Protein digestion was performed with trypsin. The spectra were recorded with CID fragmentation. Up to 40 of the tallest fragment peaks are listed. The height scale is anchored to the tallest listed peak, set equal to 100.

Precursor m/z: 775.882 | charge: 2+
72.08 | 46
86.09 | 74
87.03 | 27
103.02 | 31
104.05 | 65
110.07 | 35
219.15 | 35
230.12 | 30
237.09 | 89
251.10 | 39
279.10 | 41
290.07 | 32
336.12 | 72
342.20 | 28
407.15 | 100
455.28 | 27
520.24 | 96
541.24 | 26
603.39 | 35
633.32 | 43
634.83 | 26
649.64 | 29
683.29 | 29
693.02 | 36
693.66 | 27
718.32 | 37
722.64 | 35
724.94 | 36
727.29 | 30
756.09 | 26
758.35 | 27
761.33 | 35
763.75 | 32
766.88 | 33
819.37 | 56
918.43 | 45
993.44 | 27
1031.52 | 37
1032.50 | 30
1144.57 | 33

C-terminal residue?
S = serine.

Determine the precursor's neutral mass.
By the relation M = (m/z − 1.00728) × 2, M is 1549.749 Da.

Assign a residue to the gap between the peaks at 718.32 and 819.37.
The match is threonine (T): gap 101.05, residue mass 101.05.

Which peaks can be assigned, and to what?
V immonium: 72.08
L/I immonium: 86.09
M immonium: 104.05
H immonium: 110.07
y2: 237.09
a2: 251.10
b2: 279.10
b3: 336.12
b4: 407.15
b5: 520.24
b6: 633.32
y7: 718.32
precursor-H2O^2: 766.88
y8: 819.37
y9: 918.43
y10: 1031.52

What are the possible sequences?
DYGALIVTTSHGVMS
Est. probability: 99%

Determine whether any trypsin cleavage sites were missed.
Missed sites: 0.

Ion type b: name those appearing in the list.
b2, b3, b4, b5 and b6.

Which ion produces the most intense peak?
m/z 407.15 is labelled b4, which refers to the first 4 residues (DYGA), charge 1+.